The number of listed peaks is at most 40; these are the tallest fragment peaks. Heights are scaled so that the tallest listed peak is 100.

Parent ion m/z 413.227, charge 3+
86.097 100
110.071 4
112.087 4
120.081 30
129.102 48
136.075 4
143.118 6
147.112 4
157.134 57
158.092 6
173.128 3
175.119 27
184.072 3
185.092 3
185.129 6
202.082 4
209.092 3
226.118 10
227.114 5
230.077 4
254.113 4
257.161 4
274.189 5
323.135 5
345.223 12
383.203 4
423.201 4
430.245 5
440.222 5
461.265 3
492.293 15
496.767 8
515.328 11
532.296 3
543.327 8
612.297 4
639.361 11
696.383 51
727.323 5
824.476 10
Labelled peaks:
86.097,imm(L/I)
112.087,imm(R-NH3)
120.081,imm(F)
157.134,a2
158.092,y1-NH3
175.119,y1
185.129,b2
202.082,int(ND-CO)
230.077,int(ND)
257.161,y2-NH3
274.189,y2
345.223,y3
423.201,int(GFFA)
492.293,y4
639.361,y5
696.383,y6
824.476,y7
Proposed peptide: AINDKGFFAVR (confidence 99%)
Modified residues: none | Monoisotopic mass: 1236.6615 Da | Bonds covered: 8 of 10 | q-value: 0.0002 | Organism: Dreissena polymorpha

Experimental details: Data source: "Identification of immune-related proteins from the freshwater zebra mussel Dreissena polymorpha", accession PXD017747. The biological source of the sample is Dreissena polymorpha. Proteolysis: trypsin. Spectra from Q Exactive HF.